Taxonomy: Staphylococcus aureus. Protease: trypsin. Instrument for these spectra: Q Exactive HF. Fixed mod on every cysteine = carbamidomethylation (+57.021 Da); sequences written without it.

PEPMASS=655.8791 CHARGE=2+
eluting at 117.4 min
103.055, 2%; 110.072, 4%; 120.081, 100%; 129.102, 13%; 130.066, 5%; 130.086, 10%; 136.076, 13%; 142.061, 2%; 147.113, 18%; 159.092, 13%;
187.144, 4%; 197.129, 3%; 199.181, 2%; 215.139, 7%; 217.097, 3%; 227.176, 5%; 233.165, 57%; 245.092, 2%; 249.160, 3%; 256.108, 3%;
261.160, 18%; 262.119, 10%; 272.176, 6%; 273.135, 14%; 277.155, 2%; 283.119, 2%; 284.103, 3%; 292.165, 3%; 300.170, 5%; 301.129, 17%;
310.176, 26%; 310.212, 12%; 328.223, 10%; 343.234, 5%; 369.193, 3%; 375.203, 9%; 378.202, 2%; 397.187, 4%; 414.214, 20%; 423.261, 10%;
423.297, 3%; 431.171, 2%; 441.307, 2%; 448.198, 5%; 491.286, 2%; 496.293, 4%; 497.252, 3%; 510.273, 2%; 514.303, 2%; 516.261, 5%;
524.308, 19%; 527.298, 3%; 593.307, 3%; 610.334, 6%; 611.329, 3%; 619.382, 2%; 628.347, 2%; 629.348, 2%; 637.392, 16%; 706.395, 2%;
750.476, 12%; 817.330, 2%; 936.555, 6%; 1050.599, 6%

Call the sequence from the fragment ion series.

The precursor sits at m/z 655.8791 with charge 2+, so the neutral mass is 1309.744 Da.

y series, C-terminal end first, starting from the mass of water plus a proton (19.018):
y1 147.113: +128.095 = K
y2 310.176: +163.063 = Y
y3 423.261: +113.085 = L/I
y4 524.308: +101.047 = T
y5 637.392: +113.084 = L/I
y6 750.476: +113.084 = L/I
y7 936.555: +186.079 = W
y8 1050.599: +114.044 = N
MH+ exceeds the last y ion by 260.15, corresponding to maybe F + L/I; order not shown

b series from the N-terminal end, starting value H+ (1.007):
b2 261.160: +260.153 = maybe F + L/I; order not shown
b3 375.203: +114.043 = N

From these steps alone: <260.153>NWLLTLYK. L stands for leucine or isoleucine, which have the same mass.

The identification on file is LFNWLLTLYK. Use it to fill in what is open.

LF weighs 260.152, for the gap of 260.153.
Total: 1309.743 Da calculated, 1309.744 Da from the precursor.

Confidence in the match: confident
Identified fragments: y1+ at 147.113; y2+ at 310.176; y3+ at 423.261; y4+ at 524.308; y5+ at 637.392; y6+ at 750.476; y7+ at 936.555; y8+ at 1050.599; b2+ at 261.160; b3+ at 375.203; y1-H2O+ at 129.102; y1-NH3+ at 130.086; y2-H2O+ at 292.165; y5-H2O+ at 619.382; a2+ at 233.165; internal LT-CO at 187.144; internal LT-H2O at 197.129; internal LL-CO at 199.181; internal LT at 215.139; internal LL at 227.176; internal LY-CO at 249.160; internal FN at 262.119; internal WL-CO at 272.176; internal NW-CO at 273.135; internal LY at 277.155; internal WL at 300.170; internal NW at 301.129; internal LLT-H2O at 310.212; internal LLT at 328.223; internal TLY at 378.202; internal NWL at 414.214; internal LLTL at 441.307; internal FNW at 448.198; internal LTLY at 491.286; internal WLLT at 514.303; internal NWLL at 527.298; imm. F at 120.081; imm. Y at 136.076; imm. W at 159.092